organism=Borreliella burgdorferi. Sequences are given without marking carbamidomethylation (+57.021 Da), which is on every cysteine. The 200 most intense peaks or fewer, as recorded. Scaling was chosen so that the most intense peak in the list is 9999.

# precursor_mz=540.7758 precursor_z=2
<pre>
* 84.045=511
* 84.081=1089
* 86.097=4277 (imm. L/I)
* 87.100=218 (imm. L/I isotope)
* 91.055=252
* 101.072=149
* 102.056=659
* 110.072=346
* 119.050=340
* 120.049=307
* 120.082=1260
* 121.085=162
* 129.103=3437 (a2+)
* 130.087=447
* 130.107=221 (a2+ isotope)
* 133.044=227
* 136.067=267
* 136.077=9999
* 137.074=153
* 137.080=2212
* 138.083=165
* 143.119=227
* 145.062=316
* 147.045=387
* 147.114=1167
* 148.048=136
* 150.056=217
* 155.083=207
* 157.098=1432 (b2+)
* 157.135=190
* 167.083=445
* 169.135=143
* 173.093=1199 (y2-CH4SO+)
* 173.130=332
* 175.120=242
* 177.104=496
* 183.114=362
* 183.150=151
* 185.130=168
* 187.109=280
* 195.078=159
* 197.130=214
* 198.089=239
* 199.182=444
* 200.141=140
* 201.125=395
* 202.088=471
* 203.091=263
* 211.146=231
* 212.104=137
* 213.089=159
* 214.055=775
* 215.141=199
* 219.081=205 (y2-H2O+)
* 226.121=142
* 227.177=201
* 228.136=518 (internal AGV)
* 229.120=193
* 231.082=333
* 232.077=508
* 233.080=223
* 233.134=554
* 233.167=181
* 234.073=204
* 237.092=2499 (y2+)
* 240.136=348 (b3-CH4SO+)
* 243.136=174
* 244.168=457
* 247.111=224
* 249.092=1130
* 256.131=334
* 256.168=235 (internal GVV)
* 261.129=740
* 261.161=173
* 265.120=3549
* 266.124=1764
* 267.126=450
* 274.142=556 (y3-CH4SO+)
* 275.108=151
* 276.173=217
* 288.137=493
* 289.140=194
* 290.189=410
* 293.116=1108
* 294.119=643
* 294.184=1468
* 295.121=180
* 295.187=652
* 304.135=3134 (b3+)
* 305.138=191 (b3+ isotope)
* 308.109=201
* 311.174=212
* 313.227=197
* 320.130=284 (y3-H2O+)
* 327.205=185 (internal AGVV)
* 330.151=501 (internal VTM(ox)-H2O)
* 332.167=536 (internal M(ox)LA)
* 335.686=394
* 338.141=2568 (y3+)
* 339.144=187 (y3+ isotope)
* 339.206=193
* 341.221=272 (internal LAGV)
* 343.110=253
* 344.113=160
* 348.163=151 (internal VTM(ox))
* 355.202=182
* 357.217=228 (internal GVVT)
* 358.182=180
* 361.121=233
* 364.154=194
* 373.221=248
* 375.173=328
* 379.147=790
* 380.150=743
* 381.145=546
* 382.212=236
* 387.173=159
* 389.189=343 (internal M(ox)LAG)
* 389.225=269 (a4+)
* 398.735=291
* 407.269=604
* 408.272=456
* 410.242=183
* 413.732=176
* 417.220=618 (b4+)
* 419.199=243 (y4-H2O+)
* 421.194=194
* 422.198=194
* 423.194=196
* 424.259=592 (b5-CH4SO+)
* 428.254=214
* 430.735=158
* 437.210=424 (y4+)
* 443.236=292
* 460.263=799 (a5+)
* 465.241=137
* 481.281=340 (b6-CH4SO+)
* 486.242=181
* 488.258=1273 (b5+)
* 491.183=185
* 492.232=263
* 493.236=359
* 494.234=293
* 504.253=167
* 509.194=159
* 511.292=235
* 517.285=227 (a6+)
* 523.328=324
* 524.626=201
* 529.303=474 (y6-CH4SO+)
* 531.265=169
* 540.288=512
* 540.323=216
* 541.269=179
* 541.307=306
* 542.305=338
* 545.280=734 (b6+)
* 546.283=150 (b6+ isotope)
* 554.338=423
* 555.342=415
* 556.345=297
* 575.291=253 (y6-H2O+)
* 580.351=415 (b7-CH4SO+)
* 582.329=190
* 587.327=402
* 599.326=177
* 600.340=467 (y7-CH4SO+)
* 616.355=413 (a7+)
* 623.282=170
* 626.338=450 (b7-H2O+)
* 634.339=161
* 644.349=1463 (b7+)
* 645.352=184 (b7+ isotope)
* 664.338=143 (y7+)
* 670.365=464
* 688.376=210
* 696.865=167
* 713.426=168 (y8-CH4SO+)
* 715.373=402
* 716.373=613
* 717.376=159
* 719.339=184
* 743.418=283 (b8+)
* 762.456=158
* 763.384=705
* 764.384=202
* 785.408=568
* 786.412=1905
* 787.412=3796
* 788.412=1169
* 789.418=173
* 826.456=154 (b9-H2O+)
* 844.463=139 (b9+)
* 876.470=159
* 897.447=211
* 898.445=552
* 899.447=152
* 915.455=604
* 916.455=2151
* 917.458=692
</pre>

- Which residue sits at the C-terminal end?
  Alanine, A.

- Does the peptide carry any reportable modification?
  Reportable modification: yes; oxidation on M3 and oxidation on M10.

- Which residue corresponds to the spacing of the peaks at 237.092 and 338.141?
  Measured gap 101.049 versus residue mass 101.048: a match to threonine (T).

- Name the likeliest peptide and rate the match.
  GVM(ox)LAGVVTM(ox)A
Probability correct: 99%

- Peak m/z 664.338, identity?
  The m/z 664.338 peak is y7+, meaning the last 7 residues (AGVVTMA), charge 1+.